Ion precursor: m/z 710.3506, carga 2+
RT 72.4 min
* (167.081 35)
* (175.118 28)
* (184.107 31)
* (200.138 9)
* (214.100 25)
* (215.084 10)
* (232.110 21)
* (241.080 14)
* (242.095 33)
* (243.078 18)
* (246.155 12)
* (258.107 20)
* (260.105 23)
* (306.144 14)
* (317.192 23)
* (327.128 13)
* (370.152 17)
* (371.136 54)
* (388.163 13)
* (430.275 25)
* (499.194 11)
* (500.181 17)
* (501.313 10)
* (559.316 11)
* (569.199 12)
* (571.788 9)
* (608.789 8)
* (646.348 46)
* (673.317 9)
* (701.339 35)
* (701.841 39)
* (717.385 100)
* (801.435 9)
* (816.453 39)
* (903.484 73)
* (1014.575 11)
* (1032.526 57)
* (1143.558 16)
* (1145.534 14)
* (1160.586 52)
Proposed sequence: QMQESVASELAAR (prob. 99%)
PTMs: none | Calculated monoisotopic mass: 1418.6824 Da | Mass error: +3.0 ppm | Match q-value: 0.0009 | Precursor neutral mass: 1418.687 Da | Order not shown by the fragments: Q1-M2
Ion assignments: 175.118 = y1, 246.155 = y2, 317.192 = y3, 430.275 = y4, 559.316 = y5, 646.348 = y6, 717.385 = y7, 816.453 = y8, 903.484 = y9, 1032.526 = y10, 1160.586 = y11, 260.105 = b2, 388.163 = b3, 1143.558 = y11-17, 571.788 = y11-18(2+), 242.095 = b2-18, 243.078 = b2-17, 370.152 = b3-18, 371.136 = b3-17, 499.194 = b4-18, 500.181 = b4-17, 232.110 = a2, 701.339 = p-18(2+), 258.107 = internal QE, 701.841 = p-18(2+) 13C

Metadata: Protease: trypsin. Mass spectrometer: Q Exactive.